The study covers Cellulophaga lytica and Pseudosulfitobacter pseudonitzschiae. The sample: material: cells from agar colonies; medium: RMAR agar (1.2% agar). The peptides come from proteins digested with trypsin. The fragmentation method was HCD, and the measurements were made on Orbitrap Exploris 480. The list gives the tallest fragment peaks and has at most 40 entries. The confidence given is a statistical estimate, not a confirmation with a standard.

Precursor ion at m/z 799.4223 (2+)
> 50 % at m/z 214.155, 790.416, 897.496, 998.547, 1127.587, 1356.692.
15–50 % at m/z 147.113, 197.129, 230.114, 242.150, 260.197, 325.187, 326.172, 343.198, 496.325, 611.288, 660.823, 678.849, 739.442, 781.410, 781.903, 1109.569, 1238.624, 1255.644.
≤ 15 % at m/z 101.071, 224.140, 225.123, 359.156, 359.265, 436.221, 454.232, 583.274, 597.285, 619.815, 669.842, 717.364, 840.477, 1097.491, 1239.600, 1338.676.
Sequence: QLTQETGTGWHVIK (0.99)
Mods: none
Formula: C71H112N20O22
Monoisotopic mass: 1596.8260 Da
Precursor mass error: +2.5 ppm
Intensity explained: 88%
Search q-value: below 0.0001
Labelled peaks: 147.113 y1, 260.197 y2, 359.265 y3, 496.325 y4, 840.477 y7, 897.496 y8, 998.547 y9, 1127.587 y10, 1255.644 y11, 1356.692 y12, 678.849 y12++, 242.150 b2, 343.198 b3, 1109.569 y10-H2O, 1238.624 y11-NH3, 619.815 y11-NH3++, 1338.676 y12-H2O, 669.842 y12-H2O++, 224.140 b2-H2O, 225.123 b2-NH3, 325.187 b3-H2O, 326.172 b3-NH3, 454.232 b4-NH3, 583.274 b5-NH3, 611.288 b11-H2O++, 660.823 b12-H2O++, 717.364 b13-H2O++, 101.071 a1, 214.155 a2, 790.416 precursor-H2O++, 230.114 TQ internal, 359.156 TQE internal